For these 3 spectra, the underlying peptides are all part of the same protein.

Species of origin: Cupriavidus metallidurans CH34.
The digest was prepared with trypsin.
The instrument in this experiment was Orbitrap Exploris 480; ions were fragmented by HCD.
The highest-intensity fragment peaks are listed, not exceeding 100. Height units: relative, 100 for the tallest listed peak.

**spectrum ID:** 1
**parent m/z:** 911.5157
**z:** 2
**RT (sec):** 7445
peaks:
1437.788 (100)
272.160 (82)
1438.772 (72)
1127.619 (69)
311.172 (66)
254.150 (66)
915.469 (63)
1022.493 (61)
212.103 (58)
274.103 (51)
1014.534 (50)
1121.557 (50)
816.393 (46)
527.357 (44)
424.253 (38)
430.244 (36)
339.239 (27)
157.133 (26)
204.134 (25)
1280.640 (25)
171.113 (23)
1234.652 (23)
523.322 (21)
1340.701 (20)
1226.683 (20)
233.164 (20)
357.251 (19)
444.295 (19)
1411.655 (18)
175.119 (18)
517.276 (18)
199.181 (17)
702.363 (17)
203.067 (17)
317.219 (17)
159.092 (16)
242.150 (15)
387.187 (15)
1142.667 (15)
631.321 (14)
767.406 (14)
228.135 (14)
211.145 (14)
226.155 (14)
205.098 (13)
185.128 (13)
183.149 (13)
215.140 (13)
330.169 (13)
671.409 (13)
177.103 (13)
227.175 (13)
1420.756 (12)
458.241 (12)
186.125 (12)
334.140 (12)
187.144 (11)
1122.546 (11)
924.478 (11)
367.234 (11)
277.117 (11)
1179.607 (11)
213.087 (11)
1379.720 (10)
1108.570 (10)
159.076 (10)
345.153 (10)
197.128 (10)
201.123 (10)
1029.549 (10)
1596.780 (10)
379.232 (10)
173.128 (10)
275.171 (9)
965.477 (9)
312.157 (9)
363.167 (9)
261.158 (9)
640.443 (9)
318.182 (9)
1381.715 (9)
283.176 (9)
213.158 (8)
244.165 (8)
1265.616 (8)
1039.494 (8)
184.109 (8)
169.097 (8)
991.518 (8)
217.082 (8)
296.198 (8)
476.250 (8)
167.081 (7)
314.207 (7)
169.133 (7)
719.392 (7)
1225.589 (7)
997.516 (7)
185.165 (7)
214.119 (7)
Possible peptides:
1. IGTLPNVLVVNANSPWK | near certain
Interpreted peaks: 430.244 -> y_3 | 517.276 -> y_4 | 631.321 -> y_5 | 702.363 -> y_6 | 816.393 -> y_7 | 915.469 -> y_8 | 458.241 -> y_8^2+ | 1014.534 -> y_9 | 1127.619 -> y_10 | 1226.683 -> y_11 | 1437.788 -> y_13 | 719.392 -> y_13^2+ | 171.113 -> b_2 | 272.160 -> b_3 | 997.516 -> y_9-17 | 1420.756 -> y_13-17 | 254.150 -> b_3-18 | 367.234 -> b_4-18 | 244.165 -> a_3 | 311.172 -> internal PNV | 424.253 -> internal LPNV | 523.322 -> internal PNVLV | 159.092 -> imm. W

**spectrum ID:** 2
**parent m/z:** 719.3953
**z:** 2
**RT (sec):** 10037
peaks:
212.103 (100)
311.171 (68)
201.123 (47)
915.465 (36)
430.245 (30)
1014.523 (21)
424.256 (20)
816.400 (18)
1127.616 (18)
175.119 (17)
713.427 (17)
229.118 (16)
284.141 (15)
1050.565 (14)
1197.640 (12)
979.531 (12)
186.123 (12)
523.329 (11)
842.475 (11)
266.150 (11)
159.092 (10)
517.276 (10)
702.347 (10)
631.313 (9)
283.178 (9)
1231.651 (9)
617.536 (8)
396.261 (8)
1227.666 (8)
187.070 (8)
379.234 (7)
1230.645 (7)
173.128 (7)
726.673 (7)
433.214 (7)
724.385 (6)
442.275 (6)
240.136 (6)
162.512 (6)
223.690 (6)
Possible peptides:
1. PNVLVVNANSPWK | near certain
Interpreted peaks: 430.245 -> y_3 | 517.276 -> y_4 | 631.313 -> y_5 | 702.347 -> y_6 | 816.400 -> y_7 | 915.465 -> y_8 | 1014.523 -> y_9 | 1127.616 -> y_10 | 212.103 -> b_2 | 311.171 -> b_3 | 424.256 -> b_4 | 523.329 -> b_5 | 283.178 -> a_3 | 396.261 -> a_4 | 284.141 -> internal PW | 159.092 -> imm. W

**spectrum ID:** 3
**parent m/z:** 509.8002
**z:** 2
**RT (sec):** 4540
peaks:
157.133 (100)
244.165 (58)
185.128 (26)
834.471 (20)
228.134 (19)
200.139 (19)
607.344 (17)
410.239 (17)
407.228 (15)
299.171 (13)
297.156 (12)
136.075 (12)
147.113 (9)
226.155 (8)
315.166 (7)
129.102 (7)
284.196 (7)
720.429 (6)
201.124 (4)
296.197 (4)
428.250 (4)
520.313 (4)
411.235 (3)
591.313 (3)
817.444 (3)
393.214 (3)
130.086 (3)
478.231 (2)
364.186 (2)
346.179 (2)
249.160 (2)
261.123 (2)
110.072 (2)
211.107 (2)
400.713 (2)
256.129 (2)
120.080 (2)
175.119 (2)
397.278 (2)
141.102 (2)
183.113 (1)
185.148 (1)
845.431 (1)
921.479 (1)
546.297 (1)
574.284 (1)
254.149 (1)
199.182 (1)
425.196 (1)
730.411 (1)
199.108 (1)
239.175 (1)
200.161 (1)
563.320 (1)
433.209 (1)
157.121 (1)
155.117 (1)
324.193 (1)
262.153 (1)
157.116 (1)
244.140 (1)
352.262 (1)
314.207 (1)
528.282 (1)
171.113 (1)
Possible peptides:
1. AINISLYPK | near certain
Interpreted peaks: 147.113 -> y_1 | 244.165 -> y_2 | 407.228 -> y_3 | 520.313 -> y_4 | 607.344 -> y_5 | 720.429 -> y_6 | 834.471 -> y_7 | 185.128 -> b_2 | 299.171 -> b_3 | 129.102 -> y_1-18 | 130.086 -> y_1-17 | 226.155 -> y_2-18 | 817.444 -> y_7-17 | 157.133 -> a_2 | 183.113 -> internal IS-18 | 200.139 -> internal IN-28 | 201.124 -> internal IS | 228.134 -> internal IN | 261.123 -> internal YP | 296.197 -> internal ISL-18 | 297.156 -> internal NIS-18 | 314.207 -> internal ISL | 315.166 -> internal NIS | 364.186 -> internal SLY | 428.250 -> internal INIS | 136.075 -> imm. Y

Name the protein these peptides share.
Extra-cytoplasmic Solute Receptor (bug, Q1LMV8).

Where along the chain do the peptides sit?
AINISLYPK (106-114), IGTLPNVLVVNANSPWK (129-145), PNVLVVNANSPWK (133-145).

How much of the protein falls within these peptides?
26 of the 333 residues, or 8%.